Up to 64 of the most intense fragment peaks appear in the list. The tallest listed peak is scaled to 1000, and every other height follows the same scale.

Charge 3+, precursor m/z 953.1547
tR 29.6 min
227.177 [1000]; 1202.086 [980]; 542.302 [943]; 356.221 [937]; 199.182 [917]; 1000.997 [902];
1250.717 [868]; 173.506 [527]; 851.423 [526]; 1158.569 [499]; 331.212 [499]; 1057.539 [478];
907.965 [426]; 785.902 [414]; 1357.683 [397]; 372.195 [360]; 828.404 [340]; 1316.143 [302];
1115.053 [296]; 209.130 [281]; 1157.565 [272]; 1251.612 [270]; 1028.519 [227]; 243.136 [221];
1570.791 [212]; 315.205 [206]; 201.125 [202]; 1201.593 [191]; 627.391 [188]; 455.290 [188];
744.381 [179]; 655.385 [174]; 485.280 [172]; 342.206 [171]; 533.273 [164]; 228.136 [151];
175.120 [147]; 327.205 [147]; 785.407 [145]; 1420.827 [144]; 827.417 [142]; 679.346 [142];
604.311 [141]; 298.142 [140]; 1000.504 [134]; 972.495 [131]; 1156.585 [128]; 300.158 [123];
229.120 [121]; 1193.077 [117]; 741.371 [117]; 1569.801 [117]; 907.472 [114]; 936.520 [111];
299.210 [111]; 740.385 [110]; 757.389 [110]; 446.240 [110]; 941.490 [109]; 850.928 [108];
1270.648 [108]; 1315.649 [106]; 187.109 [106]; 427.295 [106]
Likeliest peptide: LLEVSSDLGELMGGVSIESISHASN(deam)GVR (confidence 99%)
Modified residues: deamidation on N25 | Elemental formula: C120H201N33O45S | Calculated monoisotopic mass: 2856.4175 Da | Taxon: Saccharomyces cerevisiae | Order not shown by the fragments: G14-V15, G26-V27
Interpreted peaks: 175.12 -> y1, 331.21 -> y3, 446.24 -> y4, 533.27 -> y5, 604.31 -> y6, 741.37 -> y7, 828.40 -> y8, 941.49 -> y9, 1028.52 -> y10, 1157.57 -> y11, 1270.65 -> y12, 1357.68 -> y13, 679.35 -> y13^2+, 757.39 -> y15^2+, 1570.79 -> y16, 785.90 -> y16^2+, 851.42 -> y17^2+, 907.97 -> y18^2+, 972.50 -> y19^2+, 1001.00 -> y20^2+, 1057.54 -> y21^2+, 1115.05 -> y22^2+, 1158.57 -> y23^2+, 1202.09 -> y24^2+, 1251.61 -> y25^2+, 1316.14 -> y26^2+, 227.18 -> b2, 356.22 -> b3, 455.29 -> b4, 744.38 -> b7, 1193.08 -> y24-18^2+, 1569.80 -> b16-18, 199.18 -> a2, 427.30 -> a4, 187.11 -> int(VS), 201.13 -> int(SI), 229.12 -> int(EV), 243.14 -> int(LE), 300.16 -> int(LGE), 342.21 -> int(LEV)

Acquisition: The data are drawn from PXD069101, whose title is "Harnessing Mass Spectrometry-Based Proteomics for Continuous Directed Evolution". Organism: Saccharomyces cerevisiae. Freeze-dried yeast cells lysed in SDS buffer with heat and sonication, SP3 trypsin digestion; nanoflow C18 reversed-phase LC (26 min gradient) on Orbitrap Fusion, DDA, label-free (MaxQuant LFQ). Peptides were produced with trypsin as the protease. Fragmented using HCD.